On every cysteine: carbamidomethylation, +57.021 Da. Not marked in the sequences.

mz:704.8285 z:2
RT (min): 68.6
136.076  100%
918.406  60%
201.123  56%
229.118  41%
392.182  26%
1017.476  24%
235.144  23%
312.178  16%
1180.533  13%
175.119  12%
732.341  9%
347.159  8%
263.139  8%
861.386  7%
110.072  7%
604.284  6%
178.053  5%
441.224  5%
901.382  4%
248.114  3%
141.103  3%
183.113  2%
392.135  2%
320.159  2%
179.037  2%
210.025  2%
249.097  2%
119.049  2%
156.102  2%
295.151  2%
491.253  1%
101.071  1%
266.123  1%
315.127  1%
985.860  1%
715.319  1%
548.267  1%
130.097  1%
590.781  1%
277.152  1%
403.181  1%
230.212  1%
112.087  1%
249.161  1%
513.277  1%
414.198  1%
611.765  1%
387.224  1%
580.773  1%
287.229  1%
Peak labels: 175.119 is y1, 312.178 is y2, 441.224 is y3, 604.284 is y4, 732.341 is y5, 861.386 is y6, 918.406 is y7, 1017.476 is y8, 1180.533 is y9, 229.118 is b2, 392.182 is b3, 491.253 is b4, 548.267 is b5, 295.151 is y2-NH3, 715.319 is y5-NH3, 901.382 is y7-NH3, 201.123 is a2, 235.144 is internal-YV-CO, 249.161 is internal-IY-CO, 263.139 is internal-YV, 277.152 is internal-IY, 315.127 is internal-GEQ, 320.159 is internal-YVG, 414.198 is internal-VGEQ, 101.071 is Imm-Q, 110.072 is Imm-H, 112.087 is Imm-R-NH3, 136.076 is Imm-Y
Suggested sequence: DIYVGEQYEHR (confident)
PTMs: none | Elemental formula: C62H89N17O21 | Mass error: +0.4 ppm | Explained intensity: 91% | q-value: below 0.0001 | Residues whose order the peaks leave open: D1-I2

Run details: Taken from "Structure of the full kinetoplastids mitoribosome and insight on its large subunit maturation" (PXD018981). Species listed for the study: Leishmania tarentolae and Trypanosoma cruzi cruzi. Digest: trypsin. The data come from Q Exactive.